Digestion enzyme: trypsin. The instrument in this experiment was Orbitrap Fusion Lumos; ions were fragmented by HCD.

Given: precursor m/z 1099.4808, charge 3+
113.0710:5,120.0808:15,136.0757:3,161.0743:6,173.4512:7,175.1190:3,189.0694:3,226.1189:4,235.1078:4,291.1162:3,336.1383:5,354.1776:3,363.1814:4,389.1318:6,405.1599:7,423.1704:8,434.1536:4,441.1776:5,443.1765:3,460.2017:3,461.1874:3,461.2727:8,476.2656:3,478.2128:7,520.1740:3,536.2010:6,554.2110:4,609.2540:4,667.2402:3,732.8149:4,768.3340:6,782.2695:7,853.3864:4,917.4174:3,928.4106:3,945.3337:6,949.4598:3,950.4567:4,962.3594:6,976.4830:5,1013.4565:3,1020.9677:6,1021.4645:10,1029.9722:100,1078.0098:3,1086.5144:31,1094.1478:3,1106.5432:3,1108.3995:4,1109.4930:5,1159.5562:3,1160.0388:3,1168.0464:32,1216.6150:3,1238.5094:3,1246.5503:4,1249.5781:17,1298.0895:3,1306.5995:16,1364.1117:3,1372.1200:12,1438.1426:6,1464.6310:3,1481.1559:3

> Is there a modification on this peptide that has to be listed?
Yes. Modification(s): carbamidomethylation on C20.

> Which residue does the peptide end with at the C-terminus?
Lysine (K)

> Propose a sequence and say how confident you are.
  GMFSMMNYYLPQQGIASMHC(+57.02)SANTDKEGK	99%

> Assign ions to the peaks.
{"imm(F)": 120.0808, "imm(Y)": 136.0757, "a2": 161.0743, "b2": 189.0694, "internal-PQ": 226.1189, "internal-FS": 235.1078, "b3": 336.1383, "internal-PQQ": 354.1776, "b4-H2O": 405.1599, "b4": 423.1704, "internal-NYY": 441.1776, "y4": 461.2727, "b5-H2O": 536.2010, "b5": 554.2110, "b6-H2O": 667.2402, "y13²⁺": 732.8149, "y14²⁺": 768.3340, "b7-NH3": 782.2695, "y16²⁺": 853.3864, "y17²⁺": 917.4174, "b8-NH3": 945.3337, "y9": 949.4598, "y9 iso1": 950.4567, "b8": 962.3594, "y19-H2O²⁺": 1020.9677, "y19-NH3²⁺": 1021.4645, "y19²⁺": 1029.9722, "y20-NH3²⁺": 1078.0098, "y20²⁺": 1086.5144, "b9-NH3": 1108.3995, "y10": 1109.4930, "y21²⁺": 1168.0464, "b10": 1238.5094, "y11": 1246.5503, "y22²⁺": 1249.5781, "y23-NH3²⁺": 1298.0895, "y23²⁺": 1306.5995, "y24²⁺": 1372.1200, "y13": 1464.6310, "y26²⁺": 1481.1559}

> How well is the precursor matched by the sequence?
The m/z should be 1099.4816 in theory, so the error is -0.7 ppm.

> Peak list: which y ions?
y4, y9, y10, y11, y13, y14, y16, y17, y19, y20, y21, y22, y23, y24 and y26.